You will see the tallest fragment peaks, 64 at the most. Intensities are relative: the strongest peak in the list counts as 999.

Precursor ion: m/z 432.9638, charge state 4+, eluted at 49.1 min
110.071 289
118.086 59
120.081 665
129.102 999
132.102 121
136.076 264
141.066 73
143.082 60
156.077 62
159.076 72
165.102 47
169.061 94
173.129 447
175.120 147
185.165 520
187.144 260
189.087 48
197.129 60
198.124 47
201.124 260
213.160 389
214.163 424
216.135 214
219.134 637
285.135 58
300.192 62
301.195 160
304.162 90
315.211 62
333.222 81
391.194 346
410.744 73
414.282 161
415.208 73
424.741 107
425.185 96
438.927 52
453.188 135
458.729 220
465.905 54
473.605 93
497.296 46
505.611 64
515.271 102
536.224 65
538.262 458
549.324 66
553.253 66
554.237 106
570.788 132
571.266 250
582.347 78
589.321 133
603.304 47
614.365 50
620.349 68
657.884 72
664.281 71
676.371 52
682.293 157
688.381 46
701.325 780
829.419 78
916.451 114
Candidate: EGFHTQISKYFSER
Est. probability: 99%
Monoisotopic mass: 1727.8267 Da
Bonds covered: 9 of 13
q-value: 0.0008
From protein: Proteasome activator complex subunit 1 (PSME1, Q06323)
Protein positions: 168-181
Protein's organism: Homo sapiens
Order not shown by the fragments: E1-F3, H4-Q6
Peak assignments: 175.120: y1, 304.162: y2, 391.194: y3, 538.262: y4, 701.325: y5, 829.419: y6, 916.451: y7, 458.729: y7(2+), 515.271: y8(2+), 465.905: y11(3+), 570.788: y9-NH3(2+), 169.061: b2-H2O, 453.188: b4-H2O, 554.237: b5-H2O, 682.293: b6-H2O, 159.076: a2, 110.071: Imm-H, 120.081: Imm-F, 136.076: Imm-Y

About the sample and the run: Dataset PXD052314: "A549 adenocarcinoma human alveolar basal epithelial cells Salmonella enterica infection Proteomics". Species in the dataset: Escherichia coli and Homo sapiens. Experimental condition: strain: A549; material: cells. No protease step here; the peptides were measured undigested. The spectra come from Orbitrap Exploris 480, and fragmentation was by HCD.